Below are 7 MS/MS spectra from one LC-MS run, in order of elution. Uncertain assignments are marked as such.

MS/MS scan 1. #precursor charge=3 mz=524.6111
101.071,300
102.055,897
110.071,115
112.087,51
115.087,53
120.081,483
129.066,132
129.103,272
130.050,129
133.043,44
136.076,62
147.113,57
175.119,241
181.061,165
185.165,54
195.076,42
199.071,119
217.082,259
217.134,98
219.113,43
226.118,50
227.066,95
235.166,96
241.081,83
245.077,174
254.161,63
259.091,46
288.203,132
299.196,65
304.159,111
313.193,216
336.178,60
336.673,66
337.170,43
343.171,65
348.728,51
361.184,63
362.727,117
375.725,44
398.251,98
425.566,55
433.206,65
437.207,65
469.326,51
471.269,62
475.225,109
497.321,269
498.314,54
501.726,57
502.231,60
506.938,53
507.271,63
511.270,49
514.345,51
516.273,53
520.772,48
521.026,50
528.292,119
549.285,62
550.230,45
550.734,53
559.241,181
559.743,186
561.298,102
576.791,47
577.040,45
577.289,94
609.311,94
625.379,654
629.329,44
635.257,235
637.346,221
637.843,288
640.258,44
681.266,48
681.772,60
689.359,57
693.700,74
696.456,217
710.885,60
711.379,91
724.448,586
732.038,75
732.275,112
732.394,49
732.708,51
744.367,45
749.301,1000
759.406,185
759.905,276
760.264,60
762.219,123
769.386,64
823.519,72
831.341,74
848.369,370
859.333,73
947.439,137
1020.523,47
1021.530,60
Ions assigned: 175.119 is y1, 304.159 is y2, 361.184 is y3, 475.225 is y4, 635.257 is y5, 749.301 is y6, 848.369 is y7, 947.439 is y8, 398.251 is b4, 497.321 is b5, 625.379 is b6, 313.193 is b6 2+, 724.448 is b7, 362.727 is b7 2+, 823.519 is b8, 343.171 is y3-H2O, 732.275 is y6-NH3, 831.341 is y7-NH3, 469.326 is a5, 696.456 is a7, 101.071 is Imm-Q, 102.055 is Imm-E, 112.087 is Imm-R-NH3, 133.043 is Imm-C(cam)
Possible identities:
1) GRALVQVVNC[+57.0215]NGER - 99%
PTMs: carbamidomethylation on C10
Intensity explained: 46%
Cleavages seen: 10 of 13

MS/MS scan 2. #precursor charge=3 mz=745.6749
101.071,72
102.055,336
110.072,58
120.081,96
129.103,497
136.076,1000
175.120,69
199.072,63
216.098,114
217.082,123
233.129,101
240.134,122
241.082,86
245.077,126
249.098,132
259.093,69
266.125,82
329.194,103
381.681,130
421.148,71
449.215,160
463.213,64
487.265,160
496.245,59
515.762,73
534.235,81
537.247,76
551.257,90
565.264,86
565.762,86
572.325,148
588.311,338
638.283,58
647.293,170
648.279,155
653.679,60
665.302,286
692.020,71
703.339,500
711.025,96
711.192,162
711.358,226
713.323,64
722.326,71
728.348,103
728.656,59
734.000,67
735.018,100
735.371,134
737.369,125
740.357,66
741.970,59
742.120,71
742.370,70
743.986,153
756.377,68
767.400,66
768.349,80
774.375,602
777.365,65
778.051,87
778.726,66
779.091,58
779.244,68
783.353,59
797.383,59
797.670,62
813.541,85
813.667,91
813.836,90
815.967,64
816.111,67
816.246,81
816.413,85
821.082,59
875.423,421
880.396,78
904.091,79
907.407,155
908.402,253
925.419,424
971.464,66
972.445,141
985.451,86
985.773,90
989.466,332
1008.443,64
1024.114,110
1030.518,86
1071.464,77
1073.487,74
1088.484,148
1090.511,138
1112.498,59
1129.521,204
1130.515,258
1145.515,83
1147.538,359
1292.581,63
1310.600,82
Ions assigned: 175.120 is y1, 329.194 is y3, 487.265 is y5, 588.311 is y6, 703.339 is y7, 774.375 is y8, 875.423 is y9, 989.466 is y10, 1090.511 is y11, 1147.538 is y12, 1310.600 is y13, 985.451 is y20 2+, 266.125 is b2, 551.257 is b5, 665.302 is b7, 381.681 is b8 2+, 925.419 is b9, 463.213 is b9 2+, 1088.484 is b10, 971.464 is y10-H2O, 972.445 is y10-NH3, 1073.487 is y11-NH3, 537.247 is y11-NH3 2+, 1129.521 is y12-H2O, 1130.515 is y12-NH3, 565.264 is y12-H2O 2+, 565.762 is y12-NH3 2+, 1292.581 is y13-H2O, 249.098 is b2-NH3, 421.148 is b4-NH3, 534.235 is b5-NH3, 647.293 is b7-H2O, 648.279 is b7-NH3, 907.407 is b9-H2O, 1071.464 is b10-NH3, 722.326 is b14-H2O 2+, 101.071 is a1, 199.072 is internal-DT-H2O, 216.098 is internal-TN, 217.082 is internal-DT, 110.072 is Imm-H, 136.076 is Imm-Y
Possible identities:
1) QHGN[+0.9840]IGGPYYGTNTADTGTGPR - 95%
PTMs: deamidation on N4
Intensity explained: 57%
Cleavages seen: 15 of 21

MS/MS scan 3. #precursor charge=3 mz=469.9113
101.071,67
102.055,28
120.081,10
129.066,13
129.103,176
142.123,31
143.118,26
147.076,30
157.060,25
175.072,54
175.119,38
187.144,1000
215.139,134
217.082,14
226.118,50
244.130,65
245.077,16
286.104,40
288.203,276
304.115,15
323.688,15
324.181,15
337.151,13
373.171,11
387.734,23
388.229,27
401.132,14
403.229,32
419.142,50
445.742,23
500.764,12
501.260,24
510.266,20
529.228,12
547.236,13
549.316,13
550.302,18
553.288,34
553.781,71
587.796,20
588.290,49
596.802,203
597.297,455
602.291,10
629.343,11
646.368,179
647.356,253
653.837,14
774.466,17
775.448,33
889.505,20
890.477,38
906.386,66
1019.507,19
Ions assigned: 175.119 is y1, 288.203 is y2, 403.229 is y3, 550.302 is y4, 647.356 is y5, 324.181 is y5 2+, 775.448 is y6, 388.229 is y6 2+, 890.477 is y7, 445.742 is y7 2+, 1019.507 is y8, 510.266 is y8 2+, 553.781 is y9 2+, 597.297 is y10 2+, 653.837 is y11 2+, 215.139 is b2, 501.260 is y8-H2O 2+, 588.290 is y10-H2O 2+, 187.144 is a2, 147.076 is internal-SS-CO, 157.060 is internal-SS-H2O, 175.072 is internal-SS, 217.082 is internal-SE, 244.130 is internal-DK, 245.077 is internal-ED, 286.104 is internal-SSE-H2O, 304.115 is internal-SSE, 373.171 is internal-EDK, 419.142 is internal-SSED, 102.055 is Imm-E, 120.081 is Imm-F
Possible identities:
1) TISSEDKPFN[+0.9840]LR - 99%
PTMs: deamidation on N10
Intensity explained: 74%
Cleavages seen: 11 of 11

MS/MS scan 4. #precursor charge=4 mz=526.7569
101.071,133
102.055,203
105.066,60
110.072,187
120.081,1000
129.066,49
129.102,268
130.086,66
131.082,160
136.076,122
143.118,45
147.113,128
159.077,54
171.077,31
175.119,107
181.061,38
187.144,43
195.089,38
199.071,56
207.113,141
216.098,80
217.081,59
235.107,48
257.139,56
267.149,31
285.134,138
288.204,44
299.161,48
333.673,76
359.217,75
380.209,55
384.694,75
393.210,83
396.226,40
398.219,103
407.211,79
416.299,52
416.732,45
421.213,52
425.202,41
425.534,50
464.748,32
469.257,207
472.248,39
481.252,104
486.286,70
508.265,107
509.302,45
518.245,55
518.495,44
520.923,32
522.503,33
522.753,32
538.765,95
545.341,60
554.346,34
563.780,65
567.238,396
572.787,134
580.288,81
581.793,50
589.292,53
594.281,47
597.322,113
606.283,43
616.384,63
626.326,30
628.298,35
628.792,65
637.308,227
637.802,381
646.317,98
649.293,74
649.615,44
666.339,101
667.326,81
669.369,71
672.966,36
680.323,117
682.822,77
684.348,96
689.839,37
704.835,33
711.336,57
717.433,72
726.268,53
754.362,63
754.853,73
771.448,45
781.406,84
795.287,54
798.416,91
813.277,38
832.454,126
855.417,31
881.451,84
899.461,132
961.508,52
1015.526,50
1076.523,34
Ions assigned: 175.119 is y1, 288.204 is y2, 416.299 is y3, 545.341 is y4, 616.384 is y5, 717.433 is y6, 359.217 is y6 2+, 832.454 is y7, 416.732 is y7 2+, 961.508 is y8, 481.252 is y8 2+, 580.288 is y10 2+, 637.308 is y11 2+, 425.202 is y11 3+, 754.362 is y13 2+, 285.134 is b2, 398.219 is b3, 469.257 is b4, 597.322 is b5, 299.161 is b5 2+, 684.348 is b6, 606.283 is b16 3+, 472.248 is y8-H2O 2+, 628.298 is y11-H2O 2+, 628.792 is y11-NH3 2+, 380.209 is b3-H2O, 666.339 is b6-H2O, 667.326 is b6-NH3, 333.673 is b6-H2O 2+, 407.211 is b7-H2O 2+, 257.139 is a2, 522.503 is p-NH3 4+, 171.077 is internal-TN[-17.0265]-CO, 181.061 is internal-TN[-17.0265]-H2O, 199.071 is internal-TN[-17.0265], 207.113 is internal-SF-CO, 216.098 is internal-QS, 217.081 is internal-DT, 235.107 is internal-SF, 101.071 is Imm-Q, 102.055 is Imm-E, 110.072 is Imm-H, 120.081 is Imm-F, 425.534 is y11 3+ iso1, 522.753 is p-NH3 4+ iso1
Possible identities:
1) HFLAQSFNTN[-17.0265]EDTAEKLR - 60%
2) HFLAQSFN[-17.0265]TNEDTAEKLR - 15%

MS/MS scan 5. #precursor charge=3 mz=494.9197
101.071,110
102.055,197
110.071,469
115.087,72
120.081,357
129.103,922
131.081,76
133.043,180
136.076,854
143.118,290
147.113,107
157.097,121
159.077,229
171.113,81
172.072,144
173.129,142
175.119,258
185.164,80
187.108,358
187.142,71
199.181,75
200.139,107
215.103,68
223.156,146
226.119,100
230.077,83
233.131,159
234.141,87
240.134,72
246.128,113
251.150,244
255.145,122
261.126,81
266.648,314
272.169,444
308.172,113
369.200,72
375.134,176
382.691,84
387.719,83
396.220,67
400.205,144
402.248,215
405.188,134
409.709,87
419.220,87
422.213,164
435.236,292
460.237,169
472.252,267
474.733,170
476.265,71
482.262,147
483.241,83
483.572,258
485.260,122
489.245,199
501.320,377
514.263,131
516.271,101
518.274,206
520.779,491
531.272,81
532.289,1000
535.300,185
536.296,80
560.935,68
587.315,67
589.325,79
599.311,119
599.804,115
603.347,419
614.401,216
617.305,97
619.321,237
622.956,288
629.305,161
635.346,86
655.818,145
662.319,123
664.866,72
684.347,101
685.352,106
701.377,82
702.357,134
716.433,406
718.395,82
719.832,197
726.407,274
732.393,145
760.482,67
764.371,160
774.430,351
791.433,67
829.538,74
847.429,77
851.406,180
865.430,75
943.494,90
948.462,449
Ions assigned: 175.119 is y1, 272.169 is y2, 435.236 is y3, 532.289 is y4, 266.648 is y4 2+, 619.321 is y5, 851.406 is y7, 948.462 is y8, 474.733 is y8 2+, 531.272 is y9 2+, 599.804 is y10 2+, 400.205 is y10 3+, 172.072 is b2, 422.213 is b4, 535.300 is b5, 701.377 is b7, 255.145 is y2-NH3, 764.371 is y6-H2O, 382.691 is y6-H2O 2+, 405.188 is b4-NH3, 518.274 is b5-NH3, 684.347 is b7-NH3, 489.245 is p-NH3 3+, 308.172 is internal-GLH, 110.071 is Imm-H, 136.076 is Imm-Y
Possible identities:
1) NGLHLPS[-18.0106]YSPYPR - 40%
2) NGLHLPSYS[-18.0106]PYPR - 30%

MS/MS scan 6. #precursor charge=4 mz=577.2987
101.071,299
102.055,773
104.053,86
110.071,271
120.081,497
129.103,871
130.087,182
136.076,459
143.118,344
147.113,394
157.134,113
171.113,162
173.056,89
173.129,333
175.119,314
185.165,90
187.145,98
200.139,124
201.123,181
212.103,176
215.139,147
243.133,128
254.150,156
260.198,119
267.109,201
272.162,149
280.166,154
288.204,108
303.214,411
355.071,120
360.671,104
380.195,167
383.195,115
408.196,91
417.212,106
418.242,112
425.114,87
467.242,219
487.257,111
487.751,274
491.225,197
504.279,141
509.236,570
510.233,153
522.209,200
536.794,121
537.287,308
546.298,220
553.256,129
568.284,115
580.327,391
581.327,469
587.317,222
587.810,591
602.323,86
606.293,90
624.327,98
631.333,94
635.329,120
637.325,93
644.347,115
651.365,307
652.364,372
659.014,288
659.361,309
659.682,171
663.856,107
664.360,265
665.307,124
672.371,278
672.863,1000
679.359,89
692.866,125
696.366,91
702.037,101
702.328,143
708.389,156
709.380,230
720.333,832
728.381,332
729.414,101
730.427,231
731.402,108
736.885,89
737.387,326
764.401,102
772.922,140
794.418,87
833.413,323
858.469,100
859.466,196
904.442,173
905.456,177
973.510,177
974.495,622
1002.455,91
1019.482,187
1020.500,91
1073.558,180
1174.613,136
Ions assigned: 175.119 is y1, 303.214 is y2, 418.242 is y3, 546.298 is y4, 730.427 is y6, 859.466 is y7, 974.495 is y8, 487.751 is y8 2+, 1073.558 is y9, 537.287 is y9 2+, 1174.613 is y10, 587.810 is y10 2+, 644.347 is y11 2+, 672.863 is y12 2+, 737.387 is y13 2+, 267.109 is b2, 380.195 is b3, 509.236 is b4, 606.293 is b5, 720.333 is b6, 360.671 is b6 2+, 833.413 is b7, 417.212 is b7 2+, 1019.482 is b9, 663.856 is y12-H2O 2+, 728.381 is y13-H2O 2+, 491.225 is b4-H2O, 702.328 is b6-H2O, 1002.455 is b9-NH3, 102.055 is a1, 143.118 is internal-GL-CO, 171.113 is internal-GL, 173.129 is internal-TV-CO, 187.145 is internal-LT-CO, 201.123 is internal-TV, 212.103 is internal-PN, 215.139 is internal-LT, 243.133 is internal-LE, 254.150 is internal-GLT-H2O, 272.162 is internal-GLT, 101.071 is Imm-Q, 110.071 is Imm-H
Possible identities:
1) EHLEPNLEGLTVDEAIQN[+0.9840]KR - 98%
PTMs: deamidation on N18
Intensity explained: 52%
Cleavages seen: 17 of 19

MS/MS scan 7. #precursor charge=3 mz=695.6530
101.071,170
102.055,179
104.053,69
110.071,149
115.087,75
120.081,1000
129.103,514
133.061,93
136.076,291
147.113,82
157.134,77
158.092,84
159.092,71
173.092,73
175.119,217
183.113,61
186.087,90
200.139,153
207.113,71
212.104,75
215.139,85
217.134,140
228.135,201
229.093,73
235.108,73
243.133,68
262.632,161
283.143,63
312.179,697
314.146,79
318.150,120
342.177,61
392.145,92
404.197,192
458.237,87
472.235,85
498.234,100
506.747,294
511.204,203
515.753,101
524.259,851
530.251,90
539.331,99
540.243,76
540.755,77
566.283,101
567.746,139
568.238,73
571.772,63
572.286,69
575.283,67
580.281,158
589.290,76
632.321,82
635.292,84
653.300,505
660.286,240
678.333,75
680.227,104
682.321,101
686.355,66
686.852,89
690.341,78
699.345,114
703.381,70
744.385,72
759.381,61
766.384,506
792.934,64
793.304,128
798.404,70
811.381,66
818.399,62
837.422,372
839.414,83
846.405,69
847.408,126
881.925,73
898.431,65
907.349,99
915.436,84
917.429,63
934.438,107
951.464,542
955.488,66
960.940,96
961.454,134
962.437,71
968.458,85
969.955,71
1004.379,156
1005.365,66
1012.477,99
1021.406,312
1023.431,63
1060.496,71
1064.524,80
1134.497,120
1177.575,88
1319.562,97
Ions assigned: 175.119 is y1, 312.179 is y2, 524.259 is y4, 262.632 is y4 2+, 653.300 is y5, 766.384 is y6, 837.422 is y7, 951.464 is y8, 847.408 is y14 2+, 392.145 is b3, 680.227 is b5, 1021.406 is b8, 1134.497 is b9, 1319.562 is b11, 158.092 is y1-NH3, 635.292 is y5-H2O, 318.150 is y5-H2O 2+, 934.438 is y8-NH3, 960.940 is y16-NH3 2+, 1004.379 is b8-NH3, 235.108 is a2, 186.087 is internal-NA, 200.139 is internal-LN-CO, 215.139 is internal-LE-CO, 228.135 is internal-LN, 229.093 is internal-NN, 243.133 is internal-LE, 342.177 is internal-LNN, 101.071 is Imm-Q, 102.055 is Imm-E, 110.071 is Imm-H, 120.081 is Imm-F
Possible identities:
1) FN[+0.9840]EC[+57.0215]QLNNLNALEPDHR - 98%
PTMs: deamidation on N2 and carbamidomethylation on C4
Intensity explained: 53%
Cleavages seen: 10 of 16

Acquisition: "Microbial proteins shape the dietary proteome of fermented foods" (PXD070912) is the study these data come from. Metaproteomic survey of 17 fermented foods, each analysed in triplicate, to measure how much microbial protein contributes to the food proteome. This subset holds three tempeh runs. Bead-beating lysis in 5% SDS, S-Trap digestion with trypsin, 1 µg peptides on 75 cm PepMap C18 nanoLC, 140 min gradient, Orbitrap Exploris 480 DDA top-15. Conditions of this sample: material: tempeh; extract: SDS lysate, S-Trap tryptic peptides. Digestion of the proteins employed trypsin. Acquired on Orbitrap Exploris 480 with HCD.